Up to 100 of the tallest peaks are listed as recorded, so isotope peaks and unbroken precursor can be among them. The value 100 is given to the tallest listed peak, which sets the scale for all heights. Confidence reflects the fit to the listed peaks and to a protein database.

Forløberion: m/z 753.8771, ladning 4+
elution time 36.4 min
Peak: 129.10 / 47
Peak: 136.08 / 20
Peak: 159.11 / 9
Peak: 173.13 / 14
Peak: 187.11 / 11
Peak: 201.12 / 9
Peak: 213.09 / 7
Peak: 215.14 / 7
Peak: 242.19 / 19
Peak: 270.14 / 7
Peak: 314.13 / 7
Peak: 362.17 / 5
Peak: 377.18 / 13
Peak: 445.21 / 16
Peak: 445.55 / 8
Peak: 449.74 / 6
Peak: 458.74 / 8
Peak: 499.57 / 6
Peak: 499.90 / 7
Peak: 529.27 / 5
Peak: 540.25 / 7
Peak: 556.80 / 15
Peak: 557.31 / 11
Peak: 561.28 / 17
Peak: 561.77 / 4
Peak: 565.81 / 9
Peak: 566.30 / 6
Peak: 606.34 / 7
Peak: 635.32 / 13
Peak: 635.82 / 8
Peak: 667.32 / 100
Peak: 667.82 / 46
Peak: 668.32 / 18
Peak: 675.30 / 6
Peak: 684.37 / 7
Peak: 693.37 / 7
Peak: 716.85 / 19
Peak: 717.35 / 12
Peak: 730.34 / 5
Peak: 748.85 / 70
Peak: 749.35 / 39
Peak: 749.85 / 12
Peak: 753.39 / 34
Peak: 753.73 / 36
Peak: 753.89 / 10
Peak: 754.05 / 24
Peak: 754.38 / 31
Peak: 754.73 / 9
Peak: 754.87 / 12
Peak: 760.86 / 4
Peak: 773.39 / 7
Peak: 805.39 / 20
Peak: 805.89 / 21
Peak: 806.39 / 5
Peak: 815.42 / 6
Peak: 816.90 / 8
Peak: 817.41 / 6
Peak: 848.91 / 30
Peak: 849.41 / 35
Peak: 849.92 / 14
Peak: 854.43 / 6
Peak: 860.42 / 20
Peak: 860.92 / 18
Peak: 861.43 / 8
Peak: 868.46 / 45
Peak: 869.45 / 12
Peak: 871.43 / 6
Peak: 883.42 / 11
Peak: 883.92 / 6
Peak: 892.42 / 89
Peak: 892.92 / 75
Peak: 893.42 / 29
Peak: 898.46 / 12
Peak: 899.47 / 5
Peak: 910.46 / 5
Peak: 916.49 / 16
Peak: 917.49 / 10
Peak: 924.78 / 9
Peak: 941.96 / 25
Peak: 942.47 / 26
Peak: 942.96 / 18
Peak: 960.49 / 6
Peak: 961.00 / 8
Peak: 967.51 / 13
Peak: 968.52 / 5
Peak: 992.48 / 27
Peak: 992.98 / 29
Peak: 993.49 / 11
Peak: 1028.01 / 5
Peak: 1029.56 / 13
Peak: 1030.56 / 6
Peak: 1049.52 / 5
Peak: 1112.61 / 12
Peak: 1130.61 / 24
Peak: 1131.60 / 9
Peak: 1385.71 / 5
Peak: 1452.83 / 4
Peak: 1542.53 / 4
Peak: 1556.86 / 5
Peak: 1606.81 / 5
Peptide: LKPDTPYTITVSSLYPDGEGGRM[+15.9949]TGRGK
How sure: 90%
Molecular formula: C130H210N36O44S | Theoretical neutral mass: 3011.5022 Da | Error: -7.6 ppm | Matched intensity: 74% | Protein: Collagen alpha-1(XII) chain (COL12A1, Q99715) | Residues: 1813-1840 | Order not shown by the fragments: L1-K2, P3-Y7, P16-D17, G18-K28
Matched peaks:
m/z 129.10: y(1)-H2O
m/z 136.08: immonium Y
m/z 173.13: TV-CO internal
m/z 187.11: y(2)-NH3
m/z 201.12: TV internal
m/z 213.09: PD internal
m/z 215.14: TI internal
m/z 242.19: b(2)
m/z 314.13: PDT internal
m/z 362.17: TPY internal
m/z 445.21: y(13)^3
m/z 445.55: y(13)^3 iso1
m/z 449.74: b(8)-H2O^2
m/z 458.74: b(8)^2
m/z 499.57: y(14)^3
m/z 499.90: y(14)^3 iso1
m/z 556.80: b(10)-H2O^2
m/z 557.31: b(10)-H2O^2 iso1
m/z 561.28: y(11)^2
m/z 565.81: b(10)^2
m/z 566.30: b(10)^2 iso1
m/z 606.34: b(11)-H2O^2
m/z 635.32: y(13)-CH4SO^2
m/z 635.82: y(13)-CH4SO^2 iso1
m/z 667.32: y(13)^2
m/z 667.82: y(13)^2 iso1
m/z 668.32: y(13)^2 iso2
m/z 675.30: PDTPYT internal
m/z 693.37: b(13)-H2O^2
m/z 716.85: y(14)-CH4SO^2
m/z 717.35: y(14)-CH4SO^2 iso1
m/z 748.85: y(14)^2
m/z 749.35: y(14)^2 iso1
m/z 749.85: y(14)^2 iso2
m/z 773.39: y(15)-CH4SO^2
m/z 805.39: y(15)^2
m/z 805.89: y(15)^2 iso1
m/z 806.39: y(15)^2 iso2
m/z 815.42: b(7)
m/z 848.91: y(16)^2
m/z 849.41: y(16)^2 iso1
m/z 860.42: y(17)-CH4SO^2
m/z 860.92: y(17)-CH4SO^2 iso1
m/z 861.43: y(17)-CH4SO^2 iso2
m/z 883.42: y(17)-H2O^2
m/z 883.92: y(17)-H2O^2 iso1
m/z 892.42: y(17)^2
m/z 892.92: y(17)^2 iso1
m/z 893.42: y(17)^2 iso2
m/z 898.46: b(8)-H2O
m/z 899.47: b(8)-H2O iso1
m/z 916.49: b(8)
m/z 917.49: b(8) iso1
m/z 941.96: y(18)^2
m/z 942.47: y(18)^2 iso1
m/z 992.48: y(19)^2
m/z 992.98: y(19)^2 iso1
m/z 1029.56: b(9)
m/z 1030.56: b(9) iso1
m/z 1112.61: b(10)-H2O
m/z 1130.61: b(10)
m/z 1131.60: b(10) iso1

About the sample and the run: organism=Homo sapiens. The sample was digested using trypsin. These are HCD spectra.